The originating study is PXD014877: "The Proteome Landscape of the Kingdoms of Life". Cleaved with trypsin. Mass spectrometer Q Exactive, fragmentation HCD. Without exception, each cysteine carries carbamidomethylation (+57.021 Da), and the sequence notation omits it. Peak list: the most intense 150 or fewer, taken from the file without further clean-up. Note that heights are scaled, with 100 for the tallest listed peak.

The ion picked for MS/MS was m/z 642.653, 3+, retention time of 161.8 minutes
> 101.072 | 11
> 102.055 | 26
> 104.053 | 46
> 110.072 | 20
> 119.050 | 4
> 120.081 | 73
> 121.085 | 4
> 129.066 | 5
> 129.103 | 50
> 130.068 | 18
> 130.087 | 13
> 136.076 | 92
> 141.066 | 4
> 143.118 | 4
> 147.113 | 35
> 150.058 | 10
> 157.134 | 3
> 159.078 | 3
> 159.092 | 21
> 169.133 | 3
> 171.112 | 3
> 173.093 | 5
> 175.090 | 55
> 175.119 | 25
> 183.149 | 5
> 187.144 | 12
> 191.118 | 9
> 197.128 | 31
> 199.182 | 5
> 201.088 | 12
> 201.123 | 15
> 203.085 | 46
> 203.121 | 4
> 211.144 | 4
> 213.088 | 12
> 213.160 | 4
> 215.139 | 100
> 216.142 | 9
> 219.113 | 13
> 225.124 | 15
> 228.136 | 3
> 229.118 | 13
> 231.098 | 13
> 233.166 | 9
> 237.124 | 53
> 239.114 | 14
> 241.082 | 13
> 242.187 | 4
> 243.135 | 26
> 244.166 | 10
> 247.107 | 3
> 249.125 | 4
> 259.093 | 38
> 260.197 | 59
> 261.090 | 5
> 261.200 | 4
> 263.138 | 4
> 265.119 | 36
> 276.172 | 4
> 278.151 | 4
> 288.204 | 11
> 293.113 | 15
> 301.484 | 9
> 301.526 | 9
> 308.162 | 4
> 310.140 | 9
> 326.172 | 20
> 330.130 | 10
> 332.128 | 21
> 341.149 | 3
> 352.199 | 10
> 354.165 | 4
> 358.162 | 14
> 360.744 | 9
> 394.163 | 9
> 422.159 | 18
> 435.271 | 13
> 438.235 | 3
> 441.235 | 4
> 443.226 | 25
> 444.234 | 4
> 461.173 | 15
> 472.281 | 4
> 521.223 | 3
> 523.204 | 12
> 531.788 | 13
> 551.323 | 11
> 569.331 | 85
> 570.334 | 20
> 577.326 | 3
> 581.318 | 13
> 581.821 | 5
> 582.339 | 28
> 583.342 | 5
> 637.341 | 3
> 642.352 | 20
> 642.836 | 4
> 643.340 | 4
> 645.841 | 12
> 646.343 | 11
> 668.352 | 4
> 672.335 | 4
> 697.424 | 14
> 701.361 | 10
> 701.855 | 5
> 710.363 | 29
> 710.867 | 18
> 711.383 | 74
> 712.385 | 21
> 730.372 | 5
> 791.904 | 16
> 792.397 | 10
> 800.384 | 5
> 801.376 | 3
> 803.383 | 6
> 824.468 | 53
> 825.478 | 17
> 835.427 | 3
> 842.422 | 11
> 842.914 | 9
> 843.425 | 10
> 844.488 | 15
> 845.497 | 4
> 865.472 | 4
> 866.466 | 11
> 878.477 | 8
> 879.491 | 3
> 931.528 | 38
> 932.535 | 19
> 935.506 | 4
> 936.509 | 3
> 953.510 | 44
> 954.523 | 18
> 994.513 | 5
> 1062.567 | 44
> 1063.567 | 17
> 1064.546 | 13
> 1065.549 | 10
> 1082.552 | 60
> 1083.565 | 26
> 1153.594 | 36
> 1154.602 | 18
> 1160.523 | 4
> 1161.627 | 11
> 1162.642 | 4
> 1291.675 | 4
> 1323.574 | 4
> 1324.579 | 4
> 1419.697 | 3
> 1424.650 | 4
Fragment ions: 147.113 y1 +K, 260.197 y2 +L, 472.281 y4 +PD, 569.331 y5 +P, 697.424 y6 +K, 844.488 y7 +F, 931.528 y8 +S, 1062.567 y9 +M, 531.788 y9++, 1161.627 y10 +V, 581.318 y10++, 645.841 y11++ +E, 710.363 y12++ +E, 791.904 y13++ +Y, 842.422 y14++ +T, 243.135 b2 +EL, 129.103 y1-H2O, 130.087 y1-NH3, 242.187 y2-H2O, 551.323 y5-H2O, 701.361 y12-H2O++, 225.124 b2-H2O, 326.172 b3-H2O, 102.055 a1, 215.139 a2, 201.123 int(EV-CO), 213.088 int(PD), 229.118 int(EV), 231.098 int(EE-CO), 237.124 int(TY-CO), 241.082 int(EE-H2O), 247.107 int(TY-H2O), 259.093 int(EE), 265.119 int(TY), 276.172 int(FK), 293.113 int(YE), 310.140 int(PPD), 358.162 int(EEV), 394.163 int(TYE), 422.159 int(YEE), 438.235 int(KPPD), 521.223 int(YEEV), 523.204 int(TYEE), 104.053 immonium M, 120.081 immonium F, 136.076 immonium Y, 121.085 immonium F 13C, 216.142 a2 13C, 261.200 y2 13C, 570.334 y5 13C, 581.821 y10++ 13C, 646.343 y11++ 13C, 710.867 y12++ 13C, 845.497 y7 13C, 932.535 y8 13C, 1063.567 y9 13C
Top candidate: ELTYEEVMSFKPPDLK
Confidence: probable
Could also be: none in contention
PTMs: none | Chemical formula: C88H136N18O28S | Monoisotopic mass: 1924.9492 Da | Intensity explained: 53% | Bonds covered: 13 of 15
Further peaks fit a co-eluting peptide: MAEEIEFFIR, 2+, precursor 642.82. Ions: 175.119 y1, 203.085 b2, 288.204 y2, 332.128 b3, 435.271 y3, 461.173 b4, 582.339 y4, 711.383 y5, 824.468 y6, 953.510 y7, 1082.552 y8, 1153.594 y9